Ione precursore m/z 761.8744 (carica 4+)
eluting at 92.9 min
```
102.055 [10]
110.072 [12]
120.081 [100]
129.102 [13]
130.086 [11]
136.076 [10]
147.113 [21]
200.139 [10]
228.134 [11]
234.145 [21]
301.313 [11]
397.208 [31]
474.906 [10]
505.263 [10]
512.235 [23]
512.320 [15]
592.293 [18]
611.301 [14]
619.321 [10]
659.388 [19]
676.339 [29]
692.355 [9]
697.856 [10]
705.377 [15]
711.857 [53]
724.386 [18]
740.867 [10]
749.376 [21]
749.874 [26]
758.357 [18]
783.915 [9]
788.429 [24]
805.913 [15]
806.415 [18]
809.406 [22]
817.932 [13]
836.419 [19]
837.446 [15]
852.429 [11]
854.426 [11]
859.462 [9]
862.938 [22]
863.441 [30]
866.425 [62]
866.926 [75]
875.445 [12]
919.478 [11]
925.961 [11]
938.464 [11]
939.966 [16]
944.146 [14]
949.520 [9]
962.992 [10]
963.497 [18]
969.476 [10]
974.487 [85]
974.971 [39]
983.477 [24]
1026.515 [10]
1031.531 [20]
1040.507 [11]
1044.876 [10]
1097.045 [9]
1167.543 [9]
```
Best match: PRPTRAEGSDVANAVLDGADCIMLSGETAK
P(correct): 0.90
Calculated monoisotopic mass: 3043.4703 Da; Error: -0.6 ppm; Share of listed intensity explained: 31%; Backbone bonds with an ion: 12 of 29; Source protein: Pyruvate kinase PKM (Pkm, P52480); Protein positions: 338-367; Taxon: Mus musculus; Precursor neutral mass: 3043.468 Da
Marked peaks:
```
102.055 [10] <E immonium>
110.072 [12] <?>
120.081 [100] <?>
129.102 [13] <y1-H2O>
130.086 [11] <y1-NH3>
136.076 [10] <?>
147.113 [21] <y1>
200.139 [10] <y2-H2O>
228.134 [11] <?>
234.145 [21] <?>
301.313 [11] <?>
397.208 [31] <?>
474.906 [10] <b14(3+)>
505.263 [10] <y5>
512.235 [23] <?>
512.320 [15] <?>
592.293 [18] <y6>
611.301 [14] <?>
619.321 [10] <b12(2+)>
659.388 [19] <?>
676.339 [29] <b13(2+)>
692.355 [9] <?>
697.856 [10] <?>
705.377 [15] <y7>
711.857 [53] <b14(2+)>
724.386 [18] <?>
740.867 [10] <?>
749.376 [21] <?>
749.874 [26] <?>
758.357 [18] <?>
783.915 [9] <?>
788.429 [24] <?>
805.913 [15] <?>
806.415 [18] <?>
809.406 [22] <?>
817.932 [13] <b16(2+)>
836.419 [19] <y8>
837.446 [15] <?>
852.429 [11] <?>
854.426 [11] <?>
859.462 [9] <?>
862.938 [22] <?>
863.441 [30] <?>
866.425 [62] <b26(3+)>
866.926 [75] <b17-NH3(2+)>
875.445 [12] <b17(2+)>
919.478 [11] <?>
925.961 [11] <?>
938.464 [11] <?>
939.966 [16] <?>
944.146 [14] <?>
949.520 [9] <?>
962.992 [10] <?>
963.497 [18] <?>
969.476 [10] <?>
974.487 [85] <?>
974.971 [39] <?>
983.477 [24] <?>
1026.515 [10] <?>
1031.531 [20] <?>
1040.507 [11] <?>
1044.876 [10] <?>
1097.045 [9] <?>
1167.543 [9] <y11>
```

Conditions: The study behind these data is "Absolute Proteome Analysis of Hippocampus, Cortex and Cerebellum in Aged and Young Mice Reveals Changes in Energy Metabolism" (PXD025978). This sample is of Mus musculus origin. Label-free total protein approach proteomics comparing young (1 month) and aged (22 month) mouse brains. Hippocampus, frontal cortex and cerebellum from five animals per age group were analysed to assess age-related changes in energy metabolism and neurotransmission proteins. Recorded for this sample: strain: C57BL/10J; extract: SDS lysate, MED FASP LysC and trypsin digest. Digestion: trypsin. These are HCD spectra acquired on Q Exactive HF.